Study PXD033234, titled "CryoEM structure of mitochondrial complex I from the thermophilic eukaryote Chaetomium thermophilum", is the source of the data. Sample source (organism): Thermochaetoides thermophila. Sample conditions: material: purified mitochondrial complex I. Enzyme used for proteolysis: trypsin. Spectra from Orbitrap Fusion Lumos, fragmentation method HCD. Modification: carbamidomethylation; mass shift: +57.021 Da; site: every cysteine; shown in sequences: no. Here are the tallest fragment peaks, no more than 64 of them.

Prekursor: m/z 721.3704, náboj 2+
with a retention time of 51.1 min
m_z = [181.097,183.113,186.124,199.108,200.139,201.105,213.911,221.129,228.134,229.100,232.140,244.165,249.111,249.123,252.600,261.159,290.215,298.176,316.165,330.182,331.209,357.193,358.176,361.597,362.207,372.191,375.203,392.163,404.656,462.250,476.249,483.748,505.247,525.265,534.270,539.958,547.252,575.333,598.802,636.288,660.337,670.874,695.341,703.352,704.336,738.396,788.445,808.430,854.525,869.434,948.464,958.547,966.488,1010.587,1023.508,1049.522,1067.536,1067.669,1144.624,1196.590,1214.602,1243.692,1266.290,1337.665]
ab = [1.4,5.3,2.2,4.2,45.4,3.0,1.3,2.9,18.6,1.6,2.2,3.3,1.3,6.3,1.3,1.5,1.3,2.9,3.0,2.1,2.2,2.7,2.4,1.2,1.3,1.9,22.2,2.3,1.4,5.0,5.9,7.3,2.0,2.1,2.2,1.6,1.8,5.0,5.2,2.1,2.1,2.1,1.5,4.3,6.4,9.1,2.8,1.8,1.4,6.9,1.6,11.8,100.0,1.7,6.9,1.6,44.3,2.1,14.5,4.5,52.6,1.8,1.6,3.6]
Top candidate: NLFTPMYLMVGR, probability 99%
Mods: none
Molecular formula: C66H104N16O16S2
Monoisotopic mass: 1440.7258 Da
Error: +0.3 ppm
Cleavages seen: 9 of 11
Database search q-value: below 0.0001
Source protein: Sterol 24-C-methyltransferase (CTHT_0006340, G0RYD9)
Location: 367-378
Neutral mass: 1440.726 Da
Order taken from the database: N1-L2, G11-R12
Fragment assignments: 232.14 y2 +GR, 331.21 y3 +V, 462.25 y4 +M, 575.33 y5 +L, 738.40 y6 +Y, 869.43 y7 +M, 966.49 y8 +P, 483.75 y8++, 1067.54 y9 +T, 534.27 y9++, 1214.60 y10 +F, 228.13 b2 +NL, 375.20 b3 +F, 476.25 b4 +T, 704.34 b6 +PM, 1049.52 y9-H2O, 525.27 y9-H2O++, 1196.59 y10-H2O, 598.80 y10-H2O++, 357.19 b3-H2O, 358.18 b3-NH3, 200.14 a2, 181.10 TP-H2O internal, 199.11 TP internal, 201.11 PM-CO internal, 221.13 FT-CO internal, 229.10 PM internal, 249.12 FT internal, 261.16 LF internal, 362.21 LFT internal, 392.16 PMY internal, 505.25 PMYL internal, 636.29 PMYLM internal